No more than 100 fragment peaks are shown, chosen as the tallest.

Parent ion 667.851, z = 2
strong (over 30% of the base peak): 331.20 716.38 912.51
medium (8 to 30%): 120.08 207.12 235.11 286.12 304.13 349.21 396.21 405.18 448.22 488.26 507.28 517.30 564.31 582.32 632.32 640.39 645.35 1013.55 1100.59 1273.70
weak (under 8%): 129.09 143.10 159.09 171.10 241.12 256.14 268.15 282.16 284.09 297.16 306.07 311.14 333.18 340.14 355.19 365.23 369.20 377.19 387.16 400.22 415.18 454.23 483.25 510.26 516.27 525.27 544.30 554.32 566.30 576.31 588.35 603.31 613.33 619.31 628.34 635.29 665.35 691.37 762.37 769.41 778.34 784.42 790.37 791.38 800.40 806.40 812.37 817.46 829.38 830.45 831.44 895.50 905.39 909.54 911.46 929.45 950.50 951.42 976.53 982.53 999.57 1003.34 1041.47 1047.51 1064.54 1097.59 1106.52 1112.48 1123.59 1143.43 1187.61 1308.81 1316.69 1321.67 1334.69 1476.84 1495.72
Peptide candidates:
1. FSSTPVAQSVPSK - secure
PTMs: none
Theoretical neutral mass: 1333.6878 Da
Intensity explained: 42%
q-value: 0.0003
Peak identities: immonium F = 120.08, b2 = 235.11, b3-H2O = 304.13, y3 = 331.20, b4-H2O = 405.18, int PVAQS = 483.25, y10²⁺ = 507.28, y5 = 517.30, int PVAQSV = 582.32, b6 = 619.31, y6-NH3 = 628.34, y6 = 645.35, y7 = 716.38, b8-H2O = 800.40, y9-NH3 = 895.50, y9 = 912.51, y10 = 1013.55, y11 = 1100.59, y12 = 1187.61, prec = 1334.69

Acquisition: Native proteomes of marine sediment microbial communities from sites along a latitudinal temperature gradient were analysed by shotgun proteomics. The study asks whether enzyme thermal adaptation to habitat temperature (mean annual temperature and variability) explains microbiome thermal plasticity. Experimental condition: organism: marine sediment microbial community; material: marine sediment proteome. The enzyme used for digestion was trypsin. The mass spectrometer was TripleTOF 5600.